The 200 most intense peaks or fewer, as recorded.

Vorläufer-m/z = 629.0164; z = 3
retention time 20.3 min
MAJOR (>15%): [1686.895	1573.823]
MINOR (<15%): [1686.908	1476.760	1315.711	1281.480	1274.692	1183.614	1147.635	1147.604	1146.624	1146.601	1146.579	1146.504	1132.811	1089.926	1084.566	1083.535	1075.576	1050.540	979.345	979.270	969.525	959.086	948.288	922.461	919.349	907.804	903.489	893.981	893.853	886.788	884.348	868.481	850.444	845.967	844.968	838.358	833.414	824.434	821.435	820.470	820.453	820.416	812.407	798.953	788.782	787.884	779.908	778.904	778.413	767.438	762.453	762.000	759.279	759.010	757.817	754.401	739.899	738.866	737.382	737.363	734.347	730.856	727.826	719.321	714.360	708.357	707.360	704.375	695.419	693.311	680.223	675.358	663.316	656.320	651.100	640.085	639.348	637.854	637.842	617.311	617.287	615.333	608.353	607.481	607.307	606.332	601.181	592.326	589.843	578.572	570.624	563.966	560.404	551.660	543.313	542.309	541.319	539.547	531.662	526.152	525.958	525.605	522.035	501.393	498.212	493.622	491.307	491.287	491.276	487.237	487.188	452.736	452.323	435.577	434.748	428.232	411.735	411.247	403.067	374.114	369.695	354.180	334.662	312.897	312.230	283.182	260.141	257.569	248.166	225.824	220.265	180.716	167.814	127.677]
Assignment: VVIPAMKPGATLTDVGSTK - 0.90
Chemical formula: C83H145N21O26S; Monoisotopic mass: 1884.0390 Da; Precursor error: -6.2 ppm; Explained intensity: 49%; Cleavages seen: 8 of 18; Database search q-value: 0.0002; Residues whose order the peaks leave open: A5-M6, P8-T11, T13-D14, V15-K19
Annotation: 1573.823 = y16; 1686.908 = y17; 1146.601 = y12; 1476.760 = y15; 491.287 = y5; 1147.604 = y12 isotope; 589.843 = b12++; 428.232 = PAMK internal; 452.736 = y9-NH3++; 260.141 = MK internal; 637.842 = y13++; 1274.692 = y13; 354.180 = y7++; 707.360 = y7; 778.904 = y16-NH3++; 820.453 = y8; 312.230 = b3; 903.489 = y9-H2O; 778.413 = y16-H2O++

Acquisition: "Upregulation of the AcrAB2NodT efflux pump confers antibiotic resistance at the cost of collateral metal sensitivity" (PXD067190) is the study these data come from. Sample species: Caulobacter vibrioides. Experimental condition: material: whole cells (total protein fraction). The peptides result from digestion with trypsin. MS used: timsTOF Pro.